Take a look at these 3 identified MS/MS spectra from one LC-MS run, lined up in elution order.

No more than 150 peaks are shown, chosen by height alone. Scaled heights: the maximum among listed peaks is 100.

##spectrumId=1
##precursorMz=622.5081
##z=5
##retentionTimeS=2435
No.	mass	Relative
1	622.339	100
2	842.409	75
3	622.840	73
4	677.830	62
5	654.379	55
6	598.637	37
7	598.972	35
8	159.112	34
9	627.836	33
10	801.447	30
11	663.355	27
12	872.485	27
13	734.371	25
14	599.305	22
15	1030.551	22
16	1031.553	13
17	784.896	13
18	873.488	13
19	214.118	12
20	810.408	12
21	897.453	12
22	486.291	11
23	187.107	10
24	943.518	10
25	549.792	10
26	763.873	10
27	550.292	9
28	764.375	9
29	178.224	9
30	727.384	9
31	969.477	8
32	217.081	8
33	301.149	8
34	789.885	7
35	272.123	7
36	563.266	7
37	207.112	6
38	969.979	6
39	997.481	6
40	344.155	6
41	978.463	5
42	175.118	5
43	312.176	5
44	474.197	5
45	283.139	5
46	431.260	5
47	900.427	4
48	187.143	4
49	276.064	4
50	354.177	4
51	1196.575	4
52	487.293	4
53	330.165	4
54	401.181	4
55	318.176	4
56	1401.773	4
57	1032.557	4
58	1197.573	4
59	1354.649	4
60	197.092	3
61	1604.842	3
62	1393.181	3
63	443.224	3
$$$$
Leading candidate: YATDGRTAAAFALAC[Carbamidomethyl]DQAGVPLQRYEHR - 90%
Ion assignments:
175.12 y1
312.18 y2
549.79 y8²⁺
627.84 y10²⁺
663.36 y11²⁺
727.38 y12²⁺
784.90 y13²⁺
900.43 y15²⁺
978.46 b10
563.27 b11²⁺
1196.58 b12
207.11 a2
550.29 y8²⁺ isotope
1197.57 b12 isotope

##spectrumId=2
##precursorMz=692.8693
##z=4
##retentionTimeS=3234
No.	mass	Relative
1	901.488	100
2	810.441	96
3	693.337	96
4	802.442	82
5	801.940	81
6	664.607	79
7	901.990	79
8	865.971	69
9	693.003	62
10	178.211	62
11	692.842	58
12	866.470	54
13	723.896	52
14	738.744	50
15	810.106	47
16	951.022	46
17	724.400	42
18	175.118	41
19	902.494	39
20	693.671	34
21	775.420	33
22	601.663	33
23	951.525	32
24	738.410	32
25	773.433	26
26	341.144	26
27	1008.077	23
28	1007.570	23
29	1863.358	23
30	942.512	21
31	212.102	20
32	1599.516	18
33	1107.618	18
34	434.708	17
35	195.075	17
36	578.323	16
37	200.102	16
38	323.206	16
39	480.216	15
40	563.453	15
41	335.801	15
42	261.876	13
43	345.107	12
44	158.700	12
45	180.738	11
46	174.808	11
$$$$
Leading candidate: NPESQAQLVAQGVAEQLSNRVAFRR - 90%
Ion assignments:
175.12 y1
723.90 y12²⁺
773.43 y13²⁺
801.94 y14²⁺
865.97 y15²⁺
901.49 y16²⁺
951.02 y17²⁺
1007.57 y18²⁺
738.41 y20³⁺
810.11 y22³⁺
212.10 b2
341.14 b3
942.51 y17-NH3²⁺
195.08 b2-NH3
200.10 QA internal
724.40 y12²⁺ isotope
738.74 y20³⁺ isotope
802.44 y14²⁺ isotope
810.44 y22³⁺ isotope
866.47 y15²⁺ isotope
901.99 y16²⁺ isotope
902.49 y16²⁺ 2nd isotope
951.53 y17²⁺ isotope
1008.08 y18²⁺ isotope

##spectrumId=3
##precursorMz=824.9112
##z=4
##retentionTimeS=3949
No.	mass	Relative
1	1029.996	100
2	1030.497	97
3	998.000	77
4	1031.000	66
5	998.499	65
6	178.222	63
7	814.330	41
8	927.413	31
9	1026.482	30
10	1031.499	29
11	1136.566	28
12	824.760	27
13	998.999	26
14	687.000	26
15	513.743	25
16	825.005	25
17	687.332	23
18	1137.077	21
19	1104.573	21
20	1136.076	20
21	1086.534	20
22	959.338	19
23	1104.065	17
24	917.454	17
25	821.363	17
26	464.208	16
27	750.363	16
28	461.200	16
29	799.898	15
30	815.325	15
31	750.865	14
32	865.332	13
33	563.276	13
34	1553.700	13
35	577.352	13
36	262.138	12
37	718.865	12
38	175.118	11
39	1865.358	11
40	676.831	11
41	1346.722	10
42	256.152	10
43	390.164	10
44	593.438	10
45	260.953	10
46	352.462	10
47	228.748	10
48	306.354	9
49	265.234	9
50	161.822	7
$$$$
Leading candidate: QAADQNADLVVLPEYAVFTVPTM[Oxidation]DDRFVR - 90%
Ion assignments:
175.12 y1
577.35 y4
676.83 y11²⁺
750.36 y12²⁺
799.90 y13²⁺
1030.00 y17²⁺
687.00 y17³⁺
1086.53 y18²⁺
1136.08 y19²⁺
814.33 b8
927.41 b9
1026.48 b10
998.00 y17-CH4SO²⁺
390.16 PEY internal
461.20 PEYA internal
687.33 y17³⁺ isotope
750.87 y12²⁺ isotope
998.50 y17-CH4SO²⁺ isotope
999.00 y17-CH4SO²⁺ 2nd isotope
1030.50 y17²⁺ isotope
1031.00 y17²⁺ 2nd isotope
1031.50 y17²⁺ 3rd isotope

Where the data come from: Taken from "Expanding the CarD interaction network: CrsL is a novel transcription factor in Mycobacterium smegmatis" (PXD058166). Sample from Mycolicibacterium smegmatis. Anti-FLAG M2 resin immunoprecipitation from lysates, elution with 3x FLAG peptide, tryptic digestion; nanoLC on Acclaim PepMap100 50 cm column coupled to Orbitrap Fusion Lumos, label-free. Recorded for this sample: material: cells; genotype: ApeB-FLAG; treatment: anhydrotetracycline induction; dose: 10 ng/mL anhydrotetracycline; time: stationary phase (24 h); medium: Middlebrook 7H9 with 0.2% glycerol and 0.05% Tween 80; extract: anti-FLAG immunoprecipitation eluate. Proteins were subjected to digestion with trypsin. Instrument: Orbitrap Fusion Lumos; fragmentation: HCD.